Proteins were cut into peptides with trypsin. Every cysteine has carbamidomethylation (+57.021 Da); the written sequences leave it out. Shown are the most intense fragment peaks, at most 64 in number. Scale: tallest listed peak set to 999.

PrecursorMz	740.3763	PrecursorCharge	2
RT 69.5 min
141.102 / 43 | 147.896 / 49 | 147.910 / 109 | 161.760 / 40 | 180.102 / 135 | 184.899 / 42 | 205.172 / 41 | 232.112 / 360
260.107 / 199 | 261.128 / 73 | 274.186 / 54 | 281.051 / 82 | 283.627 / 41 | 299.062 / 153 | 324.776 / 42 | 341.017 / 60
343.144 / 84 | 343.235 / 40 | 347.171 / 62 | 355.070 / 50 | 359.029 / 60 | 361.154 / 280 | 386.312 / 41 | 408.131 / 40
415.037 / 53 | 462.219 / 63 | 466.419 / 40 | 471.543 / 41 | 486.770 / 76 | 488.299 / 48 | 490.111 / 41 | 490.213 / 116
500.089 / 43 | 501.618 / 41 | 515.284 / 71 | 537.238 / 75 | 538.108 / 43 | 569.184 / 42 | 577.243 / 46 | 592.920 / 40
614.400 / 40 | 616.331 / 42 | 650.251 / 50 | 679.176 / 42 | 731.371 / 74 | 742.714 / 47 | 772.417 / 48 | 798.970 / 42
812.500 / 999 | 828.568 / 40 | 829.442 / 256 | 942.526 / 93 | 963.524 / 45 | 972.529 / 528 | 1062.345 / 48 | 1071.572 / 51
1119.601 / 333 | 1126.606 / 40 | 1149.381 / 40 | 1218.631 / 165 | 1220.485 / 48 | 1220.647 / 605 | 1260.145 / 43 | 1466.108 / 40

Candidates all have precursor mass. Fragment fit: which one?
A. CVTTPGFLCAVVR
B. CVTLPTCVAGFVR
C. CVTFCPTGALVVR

Option: C; peptide: CVTFCPTGALVVR. Totals of matched b and y ions: 5 for A, 5 for B and 9 for C.

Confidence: very high
Explained peaks:
ion	m/z
a2	232.11
b2	260.11
y2	274.19
b3-18	343.14
b3	361.15
y9^2	486.77
b4-18	490.21
y6	614.40
precursor-18^2	731.37
y8	812.50
y9	972.53
y10	1119.60
y11	1220.65
Probably co-isolated: IM(ox)FEIGGVTPEAAK [z=2] - b2 261.13, y5 515.28, b4 537.24, y6 616.33, y8 772.42, y9 829.44, y10 942.53, y11 1071.57, y12 1218.63